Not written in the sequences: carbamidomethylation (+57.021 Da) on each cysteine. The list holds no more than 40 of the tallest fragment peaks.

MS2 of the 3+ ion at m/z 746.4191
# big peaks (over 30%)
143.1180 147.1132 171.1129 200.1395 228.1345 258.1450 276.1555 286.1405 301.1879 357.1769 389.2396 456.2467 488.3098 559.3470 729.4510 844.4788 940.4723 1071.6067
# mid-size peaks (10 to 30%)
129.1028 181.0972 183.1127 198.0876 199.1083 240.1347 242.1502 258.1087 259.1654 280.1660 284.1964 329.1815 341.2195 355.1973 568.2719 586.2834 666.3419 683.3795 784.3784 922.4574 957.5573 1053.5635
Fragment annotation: 147.1132 is y1; 276.1555 is y2; 389.2396 is y3; 488.3098 is y4; 559.3470 is y5; 729.4510 is y7; 844.4788 is y8; 957.5573 is y9; 1071.6067 is y10; 329.1815 is b4; 586.2834 is b6; 784.3784 is b8; 940.4723 is b10; 1053.5635 is b11; 129.1028 is y1-H2O; 258.1450 is y2-H2O; 198.0876 is b3-H2O; 568.2719 is b6-H2O; 922.4574 is b10-H2O; 301.1879 is a4; 143.1180 is int GI-CO; 171.1129 is int GI; 181.0972 is int PT-H2O; 199.1083 is int PT; 200.1395 is int LN-CO; 228.1345 is int LN; 242.1502 is int IQ; 258.1087 is int QE; 284.1964 is int GLL; 286.1405 is int IDG; 341.2195 is int LLN; 355.1973 is int PTVG; 357.1769 is int DGIA; 456.2467 is int LNID
Possible peptides:
1. ASGIQEPTVGLLNIDGIAVIEK: 99%
Molecular formula: C99H169N25O33
Precursor mass error: +1.8 ppm
Intensity explained: 93%
Bond coverage: 14 of 21
Order not shown by the fragments: A1-I4, Q5-E6, P7-T8, V9-G10, G16-I17

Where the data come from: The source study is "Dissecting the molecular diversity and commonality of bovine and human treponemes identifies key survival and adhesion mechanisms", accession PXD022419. Sample details: organism: Treponema pedis; material: cell pellet. Digestion protease: trypsin. These spectra were measured on Q Exactive.